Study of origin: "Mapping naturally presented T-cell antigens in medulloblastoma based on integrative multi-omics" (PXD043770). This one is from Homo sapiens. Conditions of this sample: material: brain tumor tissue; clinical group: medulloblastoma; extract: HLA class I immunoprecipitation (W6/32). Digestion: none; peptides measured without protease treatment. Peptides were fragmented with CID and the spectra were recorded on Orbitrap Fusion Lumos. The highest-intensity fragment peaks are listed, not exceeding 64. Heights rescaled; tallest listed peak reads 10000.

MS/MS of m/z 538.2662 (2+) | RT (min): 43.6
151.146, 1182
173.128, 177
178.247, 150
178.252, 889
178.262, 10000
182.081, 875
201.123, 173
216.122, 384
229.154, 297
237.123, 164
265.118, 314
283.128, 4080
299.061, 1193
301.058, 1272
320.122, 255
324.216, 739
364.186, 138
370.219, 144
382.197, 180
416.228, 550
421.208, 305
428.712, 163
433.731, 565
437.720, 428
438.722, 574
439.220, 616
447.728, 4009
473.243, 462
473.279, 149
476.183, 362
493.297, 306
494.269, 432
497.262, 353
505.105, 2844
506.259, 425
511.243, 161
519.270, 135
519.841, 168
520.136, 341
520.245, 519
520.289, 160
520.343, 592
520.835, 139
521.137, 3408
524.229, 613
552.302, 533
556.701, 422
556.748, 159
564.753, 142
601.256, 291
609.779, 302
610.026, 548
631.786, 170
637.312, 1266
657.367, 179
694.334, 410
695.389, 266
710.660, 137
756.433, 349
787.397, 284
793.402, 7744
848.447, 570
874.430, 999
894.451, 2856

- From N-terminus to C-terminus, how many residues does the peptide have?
  It has 9 residues.

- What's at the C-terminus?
  Tyrosine, Y.

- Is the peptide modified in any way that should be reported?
  Yes, the peptide is modified: oxidation on M4.

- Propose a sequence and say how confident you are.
  GRYM(+15.99)IGVTY
Match probability: 0.99

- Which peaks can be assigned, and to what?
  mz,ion
182.08,y1
283.13,y2
382.20,y3
439.22,y4
552.30,y5
524.23,b4
637.31,b5
694.33,b6
793.40,b7
894.45,b8
447.73,b8^2
265.12,y2-18
364.19,y3-18
421.21,y4-18
438.72,b8-18^2
173.13,internal VT-28
201.12,internal VT